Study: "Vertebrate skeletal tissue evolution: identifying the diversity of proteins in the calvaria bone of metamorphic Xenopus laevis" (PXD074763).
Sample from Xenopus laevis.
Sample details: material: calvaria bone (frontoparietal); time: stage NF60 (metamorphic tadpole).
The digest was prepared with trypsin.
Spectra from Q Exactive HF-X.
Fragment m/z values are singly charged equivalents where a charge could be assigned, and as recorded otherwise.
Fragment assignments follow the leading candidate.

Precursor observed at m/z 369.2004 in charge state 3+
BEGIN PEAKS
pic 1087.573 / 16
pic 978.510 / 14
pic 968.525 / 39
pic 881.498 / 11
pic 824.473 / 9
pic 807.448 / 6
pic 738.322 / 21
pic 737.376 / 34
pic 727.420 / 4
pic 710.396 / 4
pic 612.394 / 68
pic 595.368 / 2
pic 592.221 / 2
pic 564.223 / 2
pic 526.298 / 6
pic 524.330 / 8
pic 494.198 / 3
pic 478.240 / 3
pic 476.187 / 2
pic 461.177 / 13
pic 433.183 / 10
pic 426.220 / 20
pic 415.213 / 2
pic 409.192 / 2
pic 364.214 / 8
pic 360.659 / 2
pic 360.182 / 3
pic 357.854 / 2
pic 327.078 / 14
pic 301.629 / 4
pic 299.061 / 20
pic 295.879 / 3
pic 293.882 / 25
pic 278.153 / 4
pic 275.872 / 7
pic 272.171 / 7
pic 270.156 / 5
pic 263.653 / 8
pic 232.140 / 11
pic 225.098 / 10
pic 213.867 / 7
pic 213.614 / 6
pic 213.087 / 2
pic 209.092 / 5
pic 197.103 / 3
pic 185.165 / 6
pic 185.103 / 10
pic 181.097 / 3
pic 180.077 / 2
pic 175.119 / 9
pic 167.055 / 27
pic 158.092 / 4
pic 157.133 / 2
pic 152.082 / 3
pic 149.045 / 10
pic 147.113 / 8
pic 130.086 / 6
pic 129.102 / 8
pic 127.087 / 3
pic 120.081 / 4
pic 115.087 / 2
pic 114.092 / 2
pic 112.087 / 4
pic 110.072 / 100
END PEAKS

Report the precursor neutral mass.
The calculation (m/z − 1.00728) × 3 returns 1104.579 Da.

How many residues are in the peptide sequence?
Residue count: 10.

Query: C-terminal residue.
Arginine, R.

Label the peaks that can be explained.
110.072 (imm(H)), 112.087 (imm(R-NH3)), 158.092 (y1-NH3), 175.119 (y1), 197.103 (a2), 213.087 (internal-PN(+0.98)), 225.098 (b2), 272.171 (y2), 364.214 (y6^2), 476.187 (b5-H2O), 494.198 (b5), 524.330 (y4-NH3), 595.368 (y5-NH3), 612.394 (y5), 710.396 (y6-NH3), 727.420 (y6), 807.448 (y7-NH3), 824.473 (y7), 881.498 (y8), 968.525 (y9)

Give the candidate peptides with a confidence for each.
- HSGPN(+0.98)ALRPR (confidence 99%)

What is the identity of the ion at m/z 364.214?
You are looking at y6^2 at m/z 364.214, which corresponds to the last 6 residues (NALRPR), charge 2+.

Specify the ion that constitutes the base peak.
That peak, m/z 110.072, is imm(H): the immonium ion of histidine.